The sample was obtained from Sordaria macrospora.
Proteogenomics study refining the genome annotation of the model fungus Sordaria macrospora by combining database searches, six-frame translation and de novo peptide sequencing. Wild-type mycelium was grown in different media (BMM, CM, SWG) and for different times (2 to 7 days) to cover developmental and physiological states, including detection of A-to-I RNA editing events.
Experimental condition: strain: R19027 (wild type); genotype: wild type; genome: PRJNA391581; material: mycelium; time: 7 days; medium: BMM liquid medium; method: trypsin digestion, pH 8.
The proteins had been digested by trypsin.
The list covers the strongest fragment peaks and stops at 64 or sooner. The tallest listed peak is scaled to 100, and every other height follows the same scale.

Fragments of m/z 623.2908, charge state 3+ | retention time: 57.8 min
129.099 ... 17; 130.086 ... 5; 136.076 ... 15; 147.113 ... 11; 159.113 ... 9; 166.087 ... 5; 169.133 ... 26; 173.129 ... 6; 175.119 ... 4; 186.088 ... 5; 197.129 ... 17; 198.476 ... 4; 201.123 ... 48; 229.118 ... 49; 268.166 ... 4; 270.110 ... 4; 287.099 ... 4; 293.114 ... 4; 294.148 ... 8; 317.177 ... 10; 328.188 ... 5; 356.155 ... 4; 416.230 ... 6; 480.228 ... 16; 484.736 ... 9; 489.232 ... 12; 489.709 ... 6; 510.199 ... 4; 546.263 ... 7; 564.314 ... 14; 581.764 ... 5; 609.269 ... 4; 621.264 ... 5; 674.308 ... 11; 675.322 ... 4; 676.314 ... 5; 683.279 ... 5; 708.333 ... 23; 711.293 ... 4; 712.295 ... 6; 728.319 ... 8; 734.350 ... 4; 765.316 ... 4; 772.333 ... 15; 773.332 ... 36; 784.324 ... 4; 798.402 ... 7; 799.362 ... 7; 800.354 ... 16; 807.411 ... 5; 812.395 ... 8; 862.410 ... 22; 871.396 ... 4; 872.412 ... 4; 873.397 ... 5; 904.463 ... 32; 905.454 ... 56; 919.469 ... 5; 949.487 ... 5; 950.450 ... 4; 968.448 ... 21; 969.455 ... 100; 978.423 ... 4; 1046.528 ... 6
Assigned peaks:
y1-NH3+: 130.086
immonium Y: 136.076
y1+: 147.113
a2+: 201.123
b2+: 229.118
internal NGD: 287.099
y2+: 294.148
b3+: 328.188
y3-CH4SO+: 416.230
y3+: 480.228
y7++: 484.736
internal PVYE: 489.232
y4+: 609.269
y11-H2O++: 676.314
y5-CH4SO+: 708.333
b7-NH3+: 711.293
b7+: 728.319
y5+: 772.333
b8+: 799.362
y6+: 871.396
y7-H2O+: 950.450
y7+: 968.448
Proposed sequence: VEVNGDNATPVYEWM(ox)K
Confidence in the match: high
Modifications: oxidation on M15; Formula: C82H122N20O28S; Monoisotopic mass: 1866.8458 Da; Precursor mass error: +2.5 ppm; Intensity explained: 36%; Bonds covered: 11 of 15; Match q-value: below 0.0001; Residues whose order the peaks leave open: V1-E2, N4-N7